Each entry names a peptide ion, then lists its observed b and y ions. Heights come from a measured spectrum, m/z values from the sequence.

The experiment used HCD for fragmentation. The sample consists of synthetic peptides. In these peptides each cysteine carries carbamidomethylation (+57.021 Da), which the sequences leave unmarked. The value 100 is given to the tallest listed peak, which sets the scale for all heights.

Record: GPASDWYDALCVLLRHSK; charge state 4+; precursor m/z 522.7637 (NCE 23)
147.113	1	y1
155.081	4	b2
226.119	3	b3
234.145	1	y2
313.151	4	b4
320.698	1	y5^2
338.196	1	y8^3
371.204	1	y3
375.890	3	y9^3
377.240	1	y6^2
399.569	3	y10^3
426.774	3	y7^2
428.178	7	b5
437.912	5	y11^3
492.266	7	y12^3
506.790	24	y8^2
527.305	1	y4
563.332	27	y9^2
598.850	37	y10^2
614.257	20	b6
645.324	1	y16^3
656.364	100	y11^2
737.895	16	y12^2
753.473	1	y6
777.320	3	b7
830.935	1	y13^2
852.541	1	y7
888.448	1	y14^2
892.347	6	b8
963.384	3	b9

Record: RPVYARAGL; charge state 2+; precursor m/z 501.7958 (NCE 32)
132.102	16	y1
189.123	19	y2
254.161	2	b2
260.160	4	y3
353.230	6	b3
372.219	21	b6^2
423.745	15	y8^2
436.248	11	b8^2
487.299	5	y5
516.293	7	b4
587.330	10	b5
650.362	19	y6
749.430	16	y7
846.483	100	y8
871.490	2	b8

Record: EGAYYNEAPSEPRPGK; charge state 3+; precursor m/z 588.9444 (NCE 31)
147.113	8	y1
187.071	9	b2
258.108	8	b3
277.674	3	y5^2
301.187	5	y3
421.172	2	b4
434.238	57	y8^2
469.756	18	y9^2
534.278	5	y10^2
554.341	40	y5
591.299	14	y11^2
672.831	16	y12^2
683.383	5	y6
754.362	6	y13^2
770.416	18	y7
827.321	3	b7
867.468	100	y8
938.505	16	y9
1067.548	5	y10

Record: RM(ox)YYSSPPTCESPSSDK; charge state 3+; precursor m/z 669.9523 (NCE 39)
147.113	24	y1
262.140	20	y2
267.132	3	y5^2
304.144	9	b2
315.639	3	b4^2
359.155	6	b5^2
436.204	20	y4
455.185	2	y8^2
467.207	36	b3
499.724	2	b8^2
533.257	100	y5
554.235	17	y10^2
602.761	38	y11^2
620.289	56	y6
630.263	26	b10^2
630.270	26	b4
717.302	17	b5
749.331	18	y7
804.334	81	b6
901.387	3	b7
909.362	29	y8
1010.410	24	y9
1107.462	41	y10
1204.515	6	y11

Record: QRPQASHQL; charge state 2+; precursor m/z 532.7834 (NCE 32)
132.102	4	y1
260.160	19	y2
285.167	23	b2
334.677	3	b6^2
397.219	10	y3
403.207	51	b7^2
467.236	73	b8^2
484.251	5	y4
510.278	7	b4
555.289	3	y5
581.315	21	b5
668.347	69	b6
780.400	11	y7
805.406	100	b7

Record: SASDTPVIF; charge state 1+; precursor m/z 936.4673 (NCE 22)
279.170	7	y2
361.135	1	b4
462.183	21	b5
475.292	100	y4
559.236	5	b6
576.339	7	y5
658.304	44	b7
691.366	2	y6
771.388	97	b8
778.398	3	y7

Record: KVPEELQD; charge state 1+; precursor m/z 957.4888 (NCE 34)
134.045	1	y1
228.171	4	b2
262.103	22	y2
325.223	2	b3
375.187	11	y3
454.266	4	b4
504.230	4	y4
583.309	5	b5
633.273	1	y5
696.393	7	b6
730.325	100	y6
824.451	6	b7
829.394	6	y7

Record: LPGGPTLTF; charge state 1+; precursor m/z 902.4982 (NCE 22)
211.144	3	b2
267.134	1	y2
268.166	1	b3
325.187	2	b4
380.218	1	y3
422.240	2	b5
523.287	23	b6
578.318	22	y5
635.340	11	y6
636.372	100	b7
692.361	18	y7
737.419	48	b8
789.414	44	y8

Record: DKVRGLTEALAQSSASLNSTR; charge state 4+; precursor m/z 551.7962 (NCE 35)
175.119	28	y1
239.124	1	y4^2
244.129	4	b2
276.167	7	y2
295.666	5	y5^2
335.206	1	b6^2
339.182	4	y6^2
343.198	1	b3
361.877	1	b10^3
363.199	26	y3
374.701	2	y7^2
385.556	7	b11^3
385.730	4	b7^2
418.217	1	y8^2
450.251	11	b8^2
457.253	4	b13^3
477.242	100	y4
485.769	79	b9^2
499.299	3	b4
542.311	81	b10^2
556.320	1	b5
577.830	44	b11^2
590.326	33	y5
621.329	1	y18^3
641.859	16	b12^2
653.341	2	y13^2
654.352	3	y19^3
669.404	4	b6
677.355	66	b20^3
677.358	66	y6
685.375	6	b13^2
728.891	2	b14^2
748.395	32	y7
764.410	2	b15^2
770.452	2	b7
807.926	2	b16^2
835.427	15	y8
899.495	4	b8
922.459	14	y9
970.532	12	b9
1083.616	6	b10
1154.653	4	b11

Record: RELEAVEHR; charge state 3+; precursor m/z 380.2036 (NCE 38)
156.593	11	y2^2
175.119	100	y1
286.151	21	b2
312.178	69	y2
399.235	37	b3
441.220	43	y3
528.278	76	b4
540.289	15	y4
599.315	25	b5

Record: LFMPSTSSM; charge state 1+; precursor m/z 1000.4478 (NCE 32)
150.058	3	y1
237.090	15	y2
261.160	40	b2
324.122	6	y3
392.200	4	b3
425.170	12	y4
512.202	4	y5
609.255	100	y6
740.295	18	y7